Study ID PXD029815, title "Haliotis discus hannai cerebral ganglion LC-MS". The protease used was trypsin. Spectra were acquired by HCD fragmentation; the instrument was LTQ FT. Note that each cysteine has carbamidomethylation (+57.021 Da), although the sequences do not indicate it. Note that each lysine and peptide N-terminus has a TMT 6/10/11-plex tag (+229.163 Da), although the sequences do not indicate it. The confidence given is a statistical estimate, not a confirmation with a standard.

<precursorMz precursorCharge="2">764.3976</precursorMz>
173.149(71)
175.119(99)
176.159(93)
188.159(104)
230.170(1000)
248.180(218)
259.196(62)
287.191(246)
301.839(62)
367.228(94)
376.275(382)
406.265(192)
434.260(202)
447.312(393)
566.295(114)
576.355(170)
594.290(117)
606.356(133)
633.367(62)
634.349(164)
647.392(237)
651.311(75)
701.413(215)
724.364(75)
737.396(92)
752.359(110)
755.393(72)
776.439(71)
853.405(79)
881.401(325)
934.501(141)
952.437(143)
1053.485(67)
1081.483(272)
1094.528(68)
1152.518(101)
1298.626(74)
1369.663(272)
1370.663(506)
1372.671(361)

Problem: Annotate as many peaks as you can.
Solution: 376.275 [y1], 447.312 [y2], 576.355 [y3], 647.392 [y4], 776.439 [y5], 934.501 [y7], 1094.528 [y8], 287.191 [b1], 434.260 [b2], 594.290 [b3], 651.311 [b4], 752.359 [b5], 881.401 [b6], 952.437 [b7], 1081.483 [b8], 1152.518 [b9], 259.196 [a1], 406.265 [a2], 566.295 [a3], 724.364 [a5], 853.405 [a6], 1053.485 [a8], 755.393 [precursor-H2O^2+], 230.170 [intact tag]

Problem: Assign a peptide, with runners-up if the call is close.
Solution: GFCGTEAEAK
Confidence: 99%
Competing matches: none in contention